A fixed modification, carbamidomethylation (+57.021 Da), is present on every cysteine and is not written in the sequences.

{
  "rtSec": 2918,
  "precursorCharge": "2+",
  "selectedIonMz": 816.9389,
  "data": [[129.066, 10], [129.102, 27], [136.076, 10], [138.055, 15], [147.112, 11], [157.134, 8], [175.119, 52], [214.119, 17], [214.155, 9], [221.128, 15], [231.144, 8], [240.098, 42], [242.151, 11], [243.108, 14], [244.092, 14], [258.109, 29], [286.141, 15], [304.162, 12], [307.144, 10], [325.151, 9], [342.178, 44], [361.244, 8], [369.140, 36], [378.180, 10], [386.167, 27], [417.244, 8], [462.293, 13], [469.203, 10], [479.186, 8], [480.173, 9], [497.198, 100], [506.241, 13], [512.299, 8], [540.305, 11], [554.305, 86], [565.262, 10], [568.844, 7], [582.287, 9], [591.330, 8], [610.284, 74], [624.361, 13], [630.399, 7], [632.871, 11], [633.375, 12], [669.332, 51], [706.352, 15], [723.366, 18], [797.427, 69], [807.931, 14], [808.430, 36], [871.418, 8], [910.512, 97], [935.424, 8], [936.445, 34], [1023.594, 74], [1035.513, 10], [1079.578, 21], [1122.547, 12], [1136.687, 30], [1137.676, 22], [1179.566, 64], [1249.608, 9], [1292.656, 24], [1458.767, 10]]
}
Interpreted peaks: y1 at 175.119, y2 at 304.162, y3 at 417.244, y4 at 554.305, y5 at 669.332, y6 at 797.427, y7 at 910.512, y8 at 1023.594, y8(2+) at 512.299, y9 at 1136.687, y9(2+) at 568.844, y10(2+) at 632.871, b2 at 240.098, b3 at 369.140, b4 at 497.198, b5 at 610.284, b6 at 723.366, b9 at 1079.578, b12 at 1458.767, y10-NH3(2+) at 624.361, b4-H2O at 479.186, b4-NH3 at 480.173, a4 at 469.203, a5 at 582.287, prec-H2O(2+) at 807.931, prec-NH3(2+) at 808.430, QL-CO internal at 214.155, QL internal at 242.151, QE internal at 258.109, QEQ internal at 386.167, y10(2+)+i at 633.375
Best match: [-17.0265]-QQEQLLLKDHLER, probability 0.99
Molecular formula: C71H117N21O23
Monoisotopic mass: 1631.8631 Da
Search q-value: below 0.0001
Protein: C3/C5 convertase (LOC127363596, A0A8C4EH92)
Neutral mass: 1631.863 Da

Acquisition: The sample comes from Dicentrarchus labrax. Experimental condition: material: blood serum. Peptides were produced with trypsin as the protease. The measurements were made on Orbitrap Exploris 480.